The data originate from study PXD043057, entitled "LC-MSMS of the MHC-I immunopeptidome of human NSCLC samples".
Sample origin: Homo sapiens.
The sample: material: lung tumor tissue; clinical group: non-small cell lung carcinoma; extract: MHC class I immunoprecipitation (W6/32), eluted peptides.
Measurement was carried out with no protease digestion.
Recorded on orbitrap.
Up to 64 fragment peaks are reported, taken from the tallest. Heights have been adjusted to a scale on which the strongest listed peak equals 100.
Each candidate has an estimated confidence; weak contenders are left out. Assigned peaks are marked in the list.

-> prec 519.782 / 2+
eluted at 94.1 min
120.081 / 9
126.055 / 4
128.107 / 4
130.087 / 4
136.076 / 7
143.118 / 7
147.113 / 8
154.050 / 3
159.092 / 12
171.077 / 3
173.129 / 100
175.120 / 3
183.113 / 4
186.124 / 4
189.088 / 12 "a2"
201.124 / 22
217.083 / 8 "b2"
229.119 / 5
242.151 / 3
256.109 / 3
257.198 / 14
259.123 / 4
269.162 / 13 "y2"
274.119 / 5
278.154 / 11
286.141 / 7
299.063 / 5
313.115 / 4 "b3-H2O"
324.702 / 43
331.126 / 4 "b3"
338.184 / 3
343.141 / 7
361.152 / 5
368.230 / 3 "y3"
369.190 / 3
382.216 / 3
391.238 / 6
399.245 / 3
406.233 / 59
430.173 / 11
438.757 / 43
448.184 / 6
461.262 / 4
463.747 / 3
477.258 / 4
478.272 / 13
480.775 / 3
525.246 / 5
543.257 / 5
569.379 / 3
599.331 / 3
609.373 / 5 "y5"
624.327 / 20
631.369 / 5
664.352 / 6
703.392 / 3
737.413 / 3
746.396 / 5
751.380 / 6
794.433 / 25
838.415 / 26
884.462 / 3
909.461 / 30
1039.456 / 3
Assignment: SENVLQVHL
Probability: 0.90
Mods: none
Chemical formula: C45H75N13O15
Bonds covered: 5 of 8
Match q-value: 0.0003
Protein: Origin recognition complex subunit 4 (ORC4, O43929)
Location: 91-99
Species: Homo sapiens
Precursor neutral mass: 1037.549 Da